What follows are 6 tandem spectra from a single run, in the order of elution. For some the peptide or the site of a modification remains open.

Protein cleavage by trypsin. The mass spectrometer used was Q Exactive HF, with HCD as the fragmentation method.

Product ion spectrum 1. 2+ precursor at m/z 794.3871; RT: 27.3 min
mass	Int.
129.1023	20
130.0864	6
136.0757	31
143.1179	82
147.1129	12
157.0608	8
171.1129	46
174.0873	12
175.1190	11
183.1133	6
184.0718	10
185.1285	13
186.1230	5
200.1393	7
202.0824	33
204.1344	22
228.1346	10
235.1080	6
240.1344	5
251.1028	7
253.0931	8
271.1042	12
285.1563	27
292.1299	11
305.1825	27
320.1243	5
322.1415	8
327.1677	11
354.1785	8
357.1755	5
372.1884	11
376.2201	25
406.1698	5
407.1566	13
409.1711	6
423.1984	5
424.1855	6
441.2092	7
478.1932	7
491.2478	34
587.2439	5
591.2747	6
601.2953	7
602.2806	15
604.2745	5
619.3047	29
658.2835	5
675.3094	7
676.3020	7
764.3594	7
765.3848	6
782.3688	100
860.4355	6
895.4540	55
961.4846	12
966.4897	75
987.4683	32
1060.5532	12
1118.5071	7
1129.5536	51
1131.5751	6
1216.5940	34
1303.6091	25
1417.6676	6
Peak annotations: no assignments
Top candidate: no reliable match

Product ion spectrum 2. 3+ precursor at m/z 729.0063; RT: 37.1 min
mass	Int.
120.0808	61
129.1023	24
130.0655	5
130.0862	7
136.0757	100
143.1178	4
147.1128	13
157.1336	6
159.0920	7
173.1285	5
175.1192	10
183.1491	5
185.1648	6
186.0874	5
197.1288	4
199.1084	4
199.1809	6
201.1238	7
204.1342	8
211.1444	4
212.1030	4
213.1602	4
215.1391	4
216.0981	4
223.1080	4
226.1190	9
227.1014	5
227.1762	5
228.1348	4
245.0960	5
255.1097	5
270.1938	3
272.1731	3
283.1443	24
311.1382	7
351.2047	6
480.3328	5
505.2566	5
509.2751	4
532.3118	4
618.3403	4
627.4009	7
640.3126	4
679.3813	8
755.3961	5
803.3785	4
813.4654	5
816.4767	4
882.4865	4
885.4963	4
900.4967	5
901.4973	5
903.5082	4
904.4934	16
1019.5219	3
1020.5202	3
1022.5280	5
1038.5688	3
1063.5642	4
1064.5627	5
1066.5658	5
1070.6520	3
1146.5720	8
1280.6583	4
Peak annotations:
mz,ion
136.0757,imm(Y)
159.0920,imm(W)
175.1192,y(1)
505.2566,y(4)
618.3403,y(5)
755.3961,y(6)
1146.5720,y(9)
Top candidate: SSYDN[Deamidated]PM[Oxidation]LIYEVHLGSWR picked at isotope +1
Probability correct: 45%

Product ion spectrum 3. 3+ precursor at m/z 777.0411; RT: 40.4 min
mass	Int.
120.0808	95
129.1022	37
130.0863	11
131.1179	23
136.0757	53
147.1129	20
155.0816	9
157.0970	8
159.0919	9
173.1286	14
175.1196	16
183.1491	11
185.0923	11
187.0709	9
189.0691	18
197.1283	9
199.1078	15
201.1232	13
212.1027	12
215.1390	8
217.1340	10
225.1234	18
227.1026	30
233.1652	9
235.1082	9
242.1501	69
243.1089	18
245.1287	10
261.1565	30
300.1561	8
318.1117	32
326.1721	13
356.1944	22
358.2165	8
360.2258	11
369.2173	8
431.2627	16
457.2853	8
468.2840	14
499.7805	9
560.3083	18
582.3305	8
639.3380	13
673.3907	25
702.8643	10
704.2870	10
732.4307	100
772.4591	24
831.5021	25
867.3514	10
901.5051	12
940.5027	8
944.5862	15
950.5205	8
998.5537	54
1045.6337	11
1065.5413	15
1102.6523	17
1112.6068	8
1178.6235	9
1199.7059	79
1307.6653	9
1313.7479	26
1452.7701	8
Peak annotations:
mz,ion
120.0808,imm(F)
129.1022,y(1)-H2O
130.0863,y(1)-NH3
136.0757,imm(Y)
147.1129,y(1)
189.0691,b(2)
261.1565,y(3)
300.1561,int GEL
318.1117,b(3)
326.1721,int PEV
360.2258,y(4)
431.2627,y(5)
499.7805,y(10)^2+
560.3083,y(6)
639.3380,int PEVLEA
673.3907,y(7)
704.2870,b(7)
772.4591,y(8)
867.3514,b(8)
901.5051,y(9)
998.5537,y(10)
1112.6068,y(11)
Top candidate: MGELSADYFTTNPEVLEAVGGK picked at isotope +1
Probability correct: 99%
Modifications: none
Calculated monoisotopic mass: 2327.0991 Da
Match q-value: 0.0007

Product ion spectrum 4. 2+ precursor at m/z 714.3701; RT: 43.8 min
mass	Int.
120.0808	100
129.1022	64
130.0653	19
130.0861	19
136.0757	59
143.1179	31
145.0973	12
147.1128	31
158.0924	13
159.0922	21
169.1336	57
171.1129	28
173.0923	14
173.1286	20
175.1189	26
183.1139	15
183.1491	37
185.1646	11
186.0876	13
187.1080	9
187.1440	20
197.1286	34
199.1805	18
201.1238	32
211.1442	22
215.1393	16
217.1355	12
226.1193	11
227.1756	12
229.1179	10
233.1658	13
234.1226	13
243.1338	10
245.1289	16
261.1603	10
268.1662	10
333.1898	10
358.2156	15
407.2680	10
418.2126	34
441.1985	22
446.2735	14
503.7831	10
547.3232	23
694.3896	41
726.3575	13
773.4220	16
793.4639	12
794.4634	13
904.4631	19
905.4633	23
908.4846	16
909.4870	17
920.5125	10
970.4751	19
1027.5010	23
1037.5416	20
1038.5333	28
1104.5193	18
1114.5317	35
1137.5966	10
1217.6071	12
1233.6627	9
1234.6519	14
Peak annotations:
mz,ion
120.0808,imm(F)
129.1022,y(1)-H2O
130.0861,y(1)-NH3
147.1128,y(1)
183.1491,a(2)
211.1442,b(2)
418.2126,y(3)
1104.5193,y(9)
1217.6071,y(10)
Top candidate: LPLGFTFSFPC[Propionamide]K
Probability correct: 40%

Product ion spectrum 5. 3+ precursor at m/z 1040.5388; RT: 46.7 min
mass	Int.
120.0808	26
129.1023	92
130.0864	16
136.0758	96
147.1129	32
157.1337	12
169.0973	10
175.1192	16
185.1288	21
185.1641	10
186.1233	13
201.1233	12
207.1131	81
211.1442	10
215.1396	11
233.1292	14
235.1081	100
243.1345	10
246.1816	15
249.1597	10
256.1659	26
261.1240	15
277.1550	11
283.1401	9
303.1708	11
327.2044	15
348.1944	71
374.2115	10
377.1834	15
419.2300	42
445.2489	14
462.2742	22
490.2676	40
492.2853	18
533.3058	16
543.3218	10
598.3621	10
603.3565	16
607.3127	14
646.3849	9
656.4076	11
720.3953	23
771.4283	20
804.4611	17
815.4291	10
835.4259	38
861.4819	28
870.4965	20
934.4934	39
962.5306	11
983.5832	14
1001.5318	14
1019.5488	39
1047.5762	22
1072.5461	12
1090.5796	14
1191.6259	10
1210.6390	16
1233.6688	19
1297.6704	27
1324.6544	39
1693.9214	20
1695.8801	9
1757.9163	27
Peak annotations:
mz,ion
129.1023,y(1)-H2O
130.0864,y(1)-NH3
136.0758,imm(Y)
147.1129,y(1)
157.1337,int LA-CO
185.1288,int LA
186.1233,int GK
201.1233,int SI
207.1131,a(2)
215.1396,int TL
233.1292,int PY-CO
235.1081,b(2)
243.1345,int LE
246.1816,y(2)
249.1597,int YL-CO
256.1659,int LAA
261.1240,int PY
277.1550,int YL
348.1944,b(3)
419.2300,b(4)
462.2742,a(5)
490.2676,b(5)
492.2853,y(4)
603.3565,b(6)
607.3127,y(5)
720.3953,y(6)
771.4283,y(7)-CH4SO
815.4291,b(8)-H2O
835.4259,y(7)
870.4965,y(8)-CH4SO
934.4934,y(8)
983.5832,y(9)-CH4SO
1047.5762,y(9)
1210.6390,y(10)
1233.6688,y(11)-CH4SO
1297.6704,y(11)
1757.9163,y(15)
Top candidate: AYLAALETLDN[Deamidated]GKPYSISYLVDLDM[Oxidation]VVK picked at isotope +1
Probability correct: 60%
Could also be: AYLAALETLDNGKPYSISYLVDLDM[Oxidation]VVK picked at isotope +2 (prob. 25%)
The 1 Da shift has two readings: isotope or deamidation.
Protein match: aldehyde dehydrogenase (NAD(+)) (ALDH2, A0A8V1ABW8)

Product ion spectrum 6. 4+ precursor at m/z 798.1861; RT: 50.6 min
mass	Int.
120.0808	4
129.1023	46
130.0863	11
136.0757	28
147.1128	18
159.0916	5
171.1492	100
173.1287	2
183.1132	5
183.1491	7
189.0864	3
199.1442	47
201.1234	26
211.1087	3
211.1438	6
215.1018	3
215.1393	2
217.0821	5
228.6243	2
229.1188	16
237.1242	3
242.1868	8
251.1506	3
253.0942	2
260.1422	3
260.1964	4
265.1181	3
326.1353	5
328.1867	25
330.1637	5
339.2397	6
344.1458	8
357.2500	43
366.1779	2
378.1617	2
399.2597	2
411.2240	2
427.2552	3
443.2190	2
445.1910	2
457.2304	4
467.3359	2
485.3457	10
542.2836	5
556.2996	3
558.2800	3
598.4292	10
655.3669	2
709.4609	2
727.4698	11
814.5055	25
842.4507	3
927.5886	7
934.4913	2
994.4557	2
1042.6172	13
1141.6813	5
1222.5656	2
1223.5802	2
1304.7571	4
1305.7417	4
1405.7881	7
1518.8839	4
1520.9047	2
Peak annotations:
mz,ion
129.1023,y(1)-H2O
130.0863,y(1)-NH3
136.0757,imm(Y)
147.1128,y(1)
171.1492,a(2)
173.1287,int LS-CO
183.1132,int LS-H2O
183.1491,int PL-CO
189.0864,int SE-CO
199.1442,b(2)
201.1234,int LS
211.1087,int VE-H2O
211.1438,int PL
215.1018,int VD
215.1393,int LT
217.0821,int SE
229.1188,int VE
237.1242,int TY-CO
242.1868,y(2)-H2O
251.1506,int HL
253.0942,int DH
260.1422,int MK
260.1964,y(2)
265.1181,int TY
326.1353,int EVD-H2O
328.1867,b(3)
330.1637,int LSE
339.2397,y(3)-H2O
344.1458,int EVD
357.2500,y(3)
366.1779,int IDH
399.2597,a(4)
427.2552,b(4)
445.1910,int DLSE
457.2304,int EVDI
467.3359,y(4)-H2O
485.3457,y(4)
542.2836,b(5)
598.4292,y(5)
655.3669,b(6)
709.4609,y(6)-H2O
727.4698,y(6)
814.5055,y(7)
927.5886,y(8)
1042.6172,y(9)
1141.6813,y(10)
1304.7571,y(11)
1405.7881,y(12)
1518.8839,y(13)
Top candidate: VVEVDIMKDYIDHLLTYVDLSELKPLK picked at isotope +1
Probability correct: 99%
Modifications: none
Calculated monoisotopic mass: 3187.7090 Da
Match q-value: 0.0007